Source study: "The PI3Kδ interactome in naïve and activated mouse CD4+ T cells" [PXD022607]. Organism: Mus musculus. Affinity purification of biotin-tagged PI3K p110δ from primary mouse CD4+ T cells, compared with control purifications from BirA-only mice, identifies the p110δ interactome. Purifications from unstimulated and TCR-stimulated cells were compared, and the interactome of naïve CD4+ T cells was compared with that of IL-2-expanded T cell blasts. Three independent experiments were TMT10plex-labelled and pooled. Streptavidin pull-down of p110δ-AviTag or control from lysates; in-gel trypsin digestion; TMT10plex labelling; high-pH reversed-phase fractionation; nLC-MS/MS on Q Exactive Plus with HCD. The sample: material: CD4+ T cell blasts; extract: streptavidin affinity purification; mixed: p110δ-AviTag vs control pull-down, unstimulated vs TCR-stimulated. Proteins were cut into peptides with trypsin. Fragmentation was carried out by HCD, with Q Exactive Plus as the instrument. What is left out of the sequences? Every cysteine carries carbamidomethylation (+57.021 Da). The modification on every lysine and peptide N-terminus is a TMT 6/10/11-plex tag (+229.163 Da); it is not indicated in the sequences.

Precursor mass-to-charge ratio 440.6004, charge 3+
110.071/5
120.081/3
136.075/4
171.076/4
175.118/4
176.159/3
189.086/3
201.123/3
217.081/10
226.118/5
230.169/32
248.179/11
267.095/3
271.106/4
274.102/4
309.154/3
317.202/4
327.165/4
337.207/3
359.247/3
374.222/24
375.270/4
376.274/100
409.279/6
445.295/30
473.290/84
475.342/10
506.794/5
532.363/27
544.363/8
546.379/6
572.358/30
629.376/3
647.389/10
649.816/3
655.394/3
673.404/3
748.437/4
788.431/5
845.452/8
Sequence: SGVVTDGVK (very high)
Chemical formula: C52[13C]8H104N12[15N]2O18
Monoisotopic mass: 1318.7862 Da
Error: -5.2 ppm
Matched intensity: 83%
Cleavages seen: 8 of 8
Measured neutral mass: 1318.779 Da
Residues whose order the peaks leave open: none
Annotated peaks: int. TD-CO = 189.086, int. VT = 201.123, int. TD = 217.081, whole tag = 230.169, int. TDG = 274.102, b1 = 317.202, y1-NH3 = 359.247, b2 = 374.222, y1 = 376.274, a3 = 445.295, b3 = 473.290, y2 = 475.342, y3 = 532.363, a4 = 544.363, b4 = 572.358, y4-H2O = 629.376, y4 = 647.389, b5-H2O = 655.394, b5 = 673.404, y5 = 748.437, b6 = 788.431, b7 = 845.452